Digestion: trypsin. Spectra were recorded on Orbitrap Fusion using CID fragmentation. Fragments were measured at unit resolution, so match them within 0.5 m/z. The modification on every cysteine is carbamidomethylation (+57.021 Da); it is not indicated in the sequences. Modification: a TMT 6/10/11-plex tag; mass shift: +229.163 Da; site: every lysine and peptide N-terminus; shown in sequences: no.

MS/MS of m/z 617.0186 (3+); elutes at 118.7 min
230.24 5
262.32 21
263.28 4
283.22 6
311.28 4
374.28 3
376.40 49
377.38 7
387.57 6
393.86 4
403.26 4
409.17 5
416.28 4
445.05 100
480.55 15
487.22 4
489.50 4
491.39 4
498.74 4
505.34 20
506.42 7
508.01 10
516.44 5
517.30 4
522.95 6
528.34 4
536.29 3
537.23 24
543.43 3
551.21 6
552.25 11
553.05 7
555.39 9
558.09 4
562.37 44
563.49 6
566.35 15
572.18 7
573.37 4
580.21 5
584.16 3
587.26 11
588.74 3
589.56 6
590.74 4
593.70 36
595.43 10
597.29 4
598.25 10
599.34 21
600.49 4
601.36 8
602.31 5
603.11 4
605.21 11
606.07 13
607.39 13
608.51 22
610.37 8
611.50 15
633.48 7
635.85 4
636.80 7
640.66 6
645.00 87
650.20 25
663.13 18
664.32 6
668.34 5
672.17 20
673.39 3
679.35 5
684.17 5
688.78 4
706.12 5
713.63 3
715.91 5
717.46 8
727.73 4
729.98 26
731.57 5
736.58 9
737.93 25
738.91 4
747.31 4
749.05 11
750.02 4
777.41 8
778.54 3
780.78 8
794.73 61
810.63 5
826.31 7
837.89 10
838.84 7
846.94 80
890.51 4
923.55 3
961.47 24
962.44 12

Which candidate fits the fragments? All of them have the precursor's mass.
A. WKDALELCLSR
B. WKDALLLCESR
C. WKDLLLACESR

B; WKDALLLCESR. Number of matched b and y ions: 14 for A, 17 for B and 13 for C.

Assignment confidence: 99%
Fragment annotation:
262.32: y2
416.28: b1
445.05: b3 2+
480.55: b4 2+
537.23: b5 2+
551.21: y4
593.70: b6 2+
650.20: b7 2+
729.98: b8 2+
777.41: y6
778.54: y6 isotope
794.73: b9 2+
837.89: b10 2+
890.51: y7
961.47: y8
962.44: y8 isotope